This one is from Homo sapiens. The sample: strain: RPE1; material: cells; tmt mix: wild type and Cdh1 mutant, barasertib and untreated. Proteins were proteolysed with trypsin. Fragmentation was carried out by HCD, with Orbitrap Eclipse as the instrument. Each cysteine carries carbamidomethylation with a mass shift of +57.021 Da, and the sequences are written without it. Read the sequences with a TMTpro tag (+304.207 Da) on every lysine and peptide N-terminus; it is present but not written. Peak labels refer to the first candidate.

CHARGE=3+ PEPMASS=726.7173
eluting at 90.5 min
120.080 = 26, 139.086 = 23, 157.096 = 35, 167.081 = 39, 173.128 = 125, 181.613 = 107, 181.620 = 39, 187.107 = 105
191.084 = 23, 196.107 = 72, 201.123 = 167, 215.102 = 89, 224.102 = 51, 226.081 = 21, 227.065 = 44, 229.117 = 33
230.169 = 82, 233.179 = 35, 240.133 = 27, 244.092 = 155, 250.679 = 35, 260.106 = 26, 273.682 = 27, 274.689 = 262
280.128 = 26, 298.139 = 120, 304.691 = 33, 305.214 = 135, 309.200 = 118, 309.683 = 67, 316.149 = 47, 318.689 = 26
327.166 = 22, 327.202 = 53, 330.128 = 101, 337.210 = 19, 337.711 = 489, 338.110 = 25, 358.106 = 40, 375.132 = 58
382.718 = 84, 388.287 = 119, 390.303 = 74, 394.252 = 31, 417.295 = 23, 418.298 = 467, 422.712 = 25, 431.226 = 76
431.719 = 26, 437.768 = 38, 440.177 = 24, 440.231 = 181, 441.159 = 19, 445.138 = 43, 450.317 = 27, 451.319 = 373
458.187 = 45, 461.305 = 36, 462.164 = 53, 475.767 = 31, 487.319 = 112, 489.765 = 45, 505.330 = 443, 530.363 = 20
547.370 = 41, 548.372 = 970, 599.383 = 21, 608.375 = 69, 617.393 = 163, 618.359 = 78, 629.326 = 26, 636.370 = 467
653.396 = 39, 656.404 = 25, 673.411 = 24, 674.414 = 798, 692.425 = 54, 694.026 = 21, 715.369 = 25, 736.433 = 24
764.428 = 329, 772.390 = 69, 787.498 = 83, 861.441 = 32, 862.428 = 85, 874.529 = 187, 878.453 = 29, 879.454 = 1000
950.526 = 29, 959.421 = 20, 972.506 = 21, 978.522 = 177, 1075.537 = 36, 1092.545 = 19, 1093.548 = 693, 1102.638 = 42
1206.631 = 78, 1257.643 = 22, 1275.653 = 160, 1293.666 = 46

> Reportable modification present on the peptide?
Yes, modified as follows: phosphorylation on S12.

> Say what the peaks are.
173.128	internal-LS-CO
187.107	internal-DV-CO
201.123	internal-LS
215.102	internal-DV
229.117	internal-DL
244.092	internal-QD
260.106	internal-MQ
274.689	y2²⁺
298.139	internal-DLS-H2O
305.214	whole tag
309.200	y3-H3PO4²⁺
316.149	internal-DLS
330.128	internal-DVD
337.711	y4-H3PO4²⁺
338.110	internal-LGS[Phospho]
375.132	internal-MQD
390.303	a1
394.252	y5-H3PO4²⁺
418.298	b1
437.768	y6-H3PO4²⁺
451.319	y1
458.187	internal-QDVD
462.164	internal-SMQD
487.319	b2-H2O
505.330	b2
530.363	y2-H2O
548.372	y2
608.375	a3
617.393	y3-H3PO4
618.359	b3-H2O
636.370	b3
674.414	y4-H3PO4
715.369	y3
736.433	a4
764.428	b4
772.390	y4
787.498	y5-H3PO4
861.441	b5-H2O
862.428	b5-NH3
874.529	y6-H3PO4
879.454	b5
950.526	a6
972.506	y6
978.522	b6
1075.537	b7-H2O
1093.548	b7
1102.638	y8-H3PO4
1206.631	b8
1275.653	b9-H2O
1293.666	b9

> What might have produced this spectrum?
ISMQDVDLSLGS[Phospho]PK
Confidence in the match: high

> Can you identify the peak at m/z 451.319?
At m/z 451.319: y1, corresponding to the last residue (K), charge 1+.